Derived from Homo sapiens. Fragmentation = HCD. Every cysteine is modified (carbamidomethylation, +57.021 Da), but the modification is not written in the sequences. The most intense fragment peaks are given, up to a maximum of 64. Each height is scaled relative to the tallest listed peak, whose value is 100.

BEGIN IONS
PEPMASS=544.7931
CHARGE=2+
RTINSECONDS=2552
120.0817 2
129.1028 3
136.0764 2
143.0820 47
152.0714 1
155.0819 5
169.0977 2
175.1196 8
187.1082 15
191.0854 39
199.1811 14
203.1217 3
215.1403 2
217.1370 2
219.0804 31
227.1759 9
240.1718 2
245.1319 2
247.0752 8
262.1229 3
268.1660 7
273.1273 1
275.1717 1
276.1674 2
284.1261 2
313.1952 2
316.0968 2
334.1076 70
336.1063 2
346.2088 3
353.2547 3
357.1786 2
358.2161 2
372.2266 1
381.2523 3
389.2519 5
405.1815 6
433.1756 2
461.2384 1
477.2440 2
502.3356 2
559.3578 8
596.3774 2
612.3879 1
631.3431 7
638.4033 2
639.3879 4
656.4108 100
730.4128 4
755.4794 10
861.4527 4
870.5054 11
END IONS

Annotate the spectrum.
- y1 +R, 175.1196
- y2 +T, 276.1674
- y3 +L, 389.2519
- y4 +I, 502.3356
- y5 +G, 559.3578
- y6 +P, 656.4108
- y7 +V, 755.4794
- y8 +D, 870.5054
- b2 +SM, 219.0804
- b3 +D, 334.1076
- b4 +V, 433.1756
- y3-NH3, 372.2266
- y6-H2O, 638.4033
- y6-NH3, 639.3879
- b3-H2O, 316.0968
- a2, 191.0854
- a4, 405.1815
- internal-PG, 155.0819
- internal-IL-CO, 199.1811
- internal-LT, 215.1403
- internal-IL, 227.1759
- internal-MD, 247.0752
- internal-PGI, 268.1660
- internal-PGIL, 381.2523

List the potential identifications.
1. SMDVPGILTR (prob. 0.99)

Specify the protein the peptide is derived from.
Glutamyl-tRNA(Gln) amidotransferase subunit A, mitochondrial (QRSL1, Q9H0R6), residues 226 to 235.

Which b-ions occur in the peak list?
b2, b3 and b4.